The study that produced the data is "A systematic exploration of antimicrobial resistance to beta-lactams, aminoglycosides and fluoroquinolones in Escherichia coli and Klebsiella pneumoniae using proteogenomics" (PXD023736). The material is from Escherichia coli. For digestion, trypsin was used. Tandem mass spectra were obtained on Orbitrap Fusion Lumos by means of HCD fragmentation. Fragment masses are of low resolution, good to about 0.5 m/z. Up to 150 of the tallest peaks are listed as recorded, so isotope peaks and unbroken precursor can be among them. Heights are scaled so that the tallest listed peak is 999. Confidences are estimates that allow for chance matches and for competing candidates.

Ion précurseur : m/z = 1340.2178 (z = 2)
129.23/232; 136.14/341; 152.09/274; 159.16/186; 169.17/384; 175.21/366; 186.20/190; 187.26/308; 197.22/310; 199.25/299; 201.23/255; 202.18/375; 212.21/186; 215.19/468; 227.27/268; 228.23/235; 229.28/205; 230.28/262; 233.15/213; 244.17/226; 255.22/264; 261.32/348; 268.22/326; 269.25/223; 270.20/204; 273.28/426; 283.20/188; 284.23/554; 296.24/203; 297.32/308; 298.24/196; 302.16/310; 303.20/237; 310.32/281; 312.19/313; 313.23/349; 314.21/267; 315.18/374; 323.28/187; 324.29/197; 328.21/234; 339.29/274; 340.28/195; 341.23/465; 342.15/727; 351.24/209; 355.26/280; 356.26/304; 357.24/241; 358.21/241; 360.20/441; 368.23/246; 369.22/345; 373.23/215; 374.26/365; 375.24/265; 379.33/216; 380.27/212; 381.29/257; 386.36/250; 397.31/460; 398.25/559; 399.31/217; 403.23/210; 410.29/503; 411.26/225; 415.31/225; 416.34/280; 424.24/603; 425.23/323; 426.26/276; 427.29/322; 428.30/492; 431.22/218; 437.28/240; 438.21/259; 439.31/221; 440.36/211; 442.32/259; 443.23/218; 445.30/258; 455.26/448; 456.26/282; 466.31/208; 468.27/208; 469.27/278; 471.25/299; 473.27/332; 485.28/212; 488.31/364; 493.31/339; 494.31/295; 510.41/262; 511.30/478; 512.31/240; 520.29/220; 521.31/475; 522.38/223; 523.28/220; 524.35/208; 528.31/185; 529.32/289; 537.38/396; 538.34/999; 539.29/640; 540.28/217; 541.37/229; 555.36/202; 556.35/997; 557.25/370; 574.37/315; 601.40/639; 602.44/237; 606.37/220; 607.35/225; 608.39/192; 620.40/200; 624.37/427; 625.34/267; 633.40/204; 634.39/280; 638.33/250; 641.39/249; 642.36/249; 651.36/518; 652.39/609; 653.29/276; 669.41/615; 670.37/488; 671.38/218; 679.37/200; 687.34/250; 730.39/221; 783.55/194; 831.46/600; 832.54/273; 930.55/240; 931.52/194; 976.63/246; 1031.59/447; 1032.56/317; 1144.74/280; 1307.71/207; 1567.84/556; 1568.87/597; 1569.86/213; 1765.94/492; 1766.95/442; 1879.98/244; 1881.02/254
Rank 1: SANSLTLINPTPYYLTVTELNAGAR (90%)
Mods: none
Molecular formula: C119H191N31O39
Monoisotopic mass: 2678.3915 Da
Precursor error: +11.0 ppm
Share of listed intensity explained: 30%
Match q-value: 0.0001
Protein match: Molecular chaperone FimC (fimC, A0A9Q6ZQD1)
Location: 172-196
Taxon: Escherichia coli
Neutral mass: 2678.421 Da
Fragment assignments:
136.14  immonium Y
159.16  b2
175.21  y1
255.22  b3-H2O
273.28  b3
303.20  y3
342.15  b4-H2O
356.26  y4-H2O
360.20  b4
374.26  y4
445.30  a5
455.26  b5-H2O
471.25  y5-NH3
473.27  b5
488.31  y5
556.35  b6-H2O
557.25  b6-H2O isotope
574.37  b6
601.40  y6
602.44  y6 isotope
669.41  b7-H2O
687.34  b7
730.39  y7
831.46  y8
832.54  y8 isotope
930.55  y9
1031.59  y10
1032.56  y10 isotope
1144.74  y11
1307.71  y12
1567.84  y14
1568.87  y14 isotope
1765.94  y16
1766.95  y16 isotope
1879.98  y17
1881.02  y17 isotope